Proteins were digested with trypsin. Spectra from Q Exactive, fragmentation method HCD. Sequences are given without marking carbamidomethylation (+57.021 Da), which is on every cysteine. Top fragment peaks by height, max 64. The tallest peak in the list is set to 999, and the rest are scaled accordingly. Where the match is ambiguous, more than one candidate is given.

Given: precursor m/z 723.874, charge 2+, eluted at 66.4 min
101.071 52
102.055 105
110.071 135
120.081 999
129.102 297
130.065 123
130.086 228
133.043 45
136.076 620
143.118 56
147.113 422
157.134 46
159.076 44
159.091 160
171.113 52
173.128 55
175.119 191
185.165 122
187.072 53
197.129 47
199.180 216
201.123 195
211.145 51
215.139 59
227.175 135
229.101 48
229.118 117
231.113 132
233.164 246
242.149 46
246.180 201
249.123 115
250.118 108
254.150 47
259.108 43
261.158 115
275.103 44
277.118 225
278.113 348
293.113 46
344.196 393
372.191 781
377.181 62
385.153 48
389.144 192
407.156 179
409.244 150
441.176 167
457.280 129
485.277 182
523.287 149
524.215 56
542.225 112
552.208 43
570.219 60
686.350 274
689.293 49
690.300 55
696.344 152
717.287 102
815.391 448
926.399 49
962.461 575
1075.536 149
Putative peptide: [-17.0265]-QFILFEYNYVK
Assignment confidence: 0.99
Close rivals: n/a
PTMs: cyclisation to pyroglutamate on the N-terminus | Explained intensity: 78% | Cleavages seen: 9 of 10 | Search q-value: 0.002 | Precursor neutral mass: 1445.733 Da | Stretches of unproven order: Q1-F2
Fragment matches:
101.071 52 Imm-Q
102.055 105 Imm-E
110.071 135 unassigned
120.081 999 Imm-F
129.102 297 y1-18
130.065 123 unassigned
130.086 228 y1-17
133.043 45 unassigned
136.076 620 Imm-Y
143.118 56 unassigned
147.113 422 y1
157.134 46 unassigned
159.076 44 unassigned
159.091 160 unassigned
171.113 52 unassigned
173.128 55 unassigned
175.119 191 unassigned
185.165 122 unassigned
187.072 53 unassigned
197.129 47 unassigned
199.180 216 internal IL-28
201.123 195 unassigned
211.145 51 unassigned
215.139 59 unassigned
227.175 135 internal IL
229.101 48 unassigned
229.118 117 unassigned
231.113 132 a2
233.164 246 internal FI-28
242.149 46 unassigned
246.180 201 y2
249.123 115 internal FE-28
250.118 108 internal YN-28
254.150 47 unassigned
259.108 43 b2
261.158 115 internal FI
275.103 44 internal EY-18
277.118 225 internal FE
278.113 348 internal YN
293.113 46 internal EY
344.196 393 a3
372.191 781 b3
377.181 62 internal NYV
385.153 48 unassigned
389.144 192 internal EYN-18
407.156 179 internal EYN
409.244 150 y3
441.176 167 internal YNY
457.280 129 a4
485.277 182 b4
523.287 149 y4
524.215 56 unassigned
542.225 112 unassigned
552.208 43 unassigned
570.219 60 internal EYNY
686.350 274 y5
689.293 49 unassigned
690.300 55 unassigned
696.344 152 unassigned
717.287 102 unassigned
815.391 448 y6
926.399 49 unassigned
962.461 575 y7
1075.536 149 y8